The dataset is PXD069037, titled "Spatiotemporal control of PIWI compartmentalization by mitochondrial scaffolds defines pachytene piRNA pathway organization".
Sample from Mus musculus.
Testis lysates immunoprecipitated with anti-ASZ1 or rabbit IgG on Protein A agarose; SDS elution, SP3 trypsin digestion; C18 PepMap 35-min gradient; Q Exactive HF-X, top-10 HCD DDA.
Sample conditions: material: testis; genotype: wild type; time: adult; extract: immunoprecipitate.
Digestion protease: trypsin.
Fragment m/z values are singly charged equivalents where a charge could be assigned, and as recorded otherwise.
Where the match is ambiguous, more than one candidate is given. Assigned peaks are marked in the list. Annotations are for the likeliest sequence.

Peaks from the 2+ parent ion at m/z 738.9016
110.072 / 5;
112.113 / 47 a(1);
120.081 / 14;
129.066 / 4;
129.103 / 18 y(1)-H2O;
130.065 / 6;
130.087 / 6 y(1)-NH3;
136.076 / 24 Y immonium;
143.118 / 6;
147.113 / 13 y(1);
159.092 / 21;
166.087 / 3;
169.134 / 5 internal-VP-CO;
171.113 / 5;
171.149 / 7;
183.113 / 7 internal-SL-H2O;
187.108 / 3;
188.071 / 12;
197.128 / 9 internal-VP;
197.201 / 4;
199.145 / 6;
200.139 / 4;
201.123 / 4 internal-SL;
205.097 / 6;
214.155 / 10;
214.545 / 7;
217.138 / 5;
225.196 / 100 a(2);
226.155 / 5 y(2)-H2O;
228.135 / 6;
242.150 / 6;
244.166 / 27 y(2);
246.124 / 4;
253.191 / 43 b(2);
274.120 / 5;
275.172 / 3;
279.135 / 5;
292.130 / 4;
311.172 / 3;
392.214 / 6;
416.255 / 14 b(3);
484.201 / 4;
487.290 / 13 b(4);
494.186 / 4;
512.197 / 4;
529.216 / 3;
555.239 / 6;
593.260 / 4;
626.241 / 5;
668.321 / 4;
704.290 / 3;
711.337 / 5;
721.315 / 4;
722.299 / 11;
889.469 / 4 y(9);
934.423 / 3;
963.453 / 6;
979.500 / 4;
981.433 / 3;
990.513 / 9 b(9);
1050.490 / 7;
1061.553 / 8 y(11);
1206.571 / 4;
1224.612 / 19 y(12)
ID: [Delta:H(2)C(2)]-LIYATSSLDSGVPK - 85%; else other - 15%
Monoisotopic mass: 1475.7872 Da; Precursor error: +1.0 ppm; Bonds covered: 7 of 13; Measured neutral mass: 1475.789 Da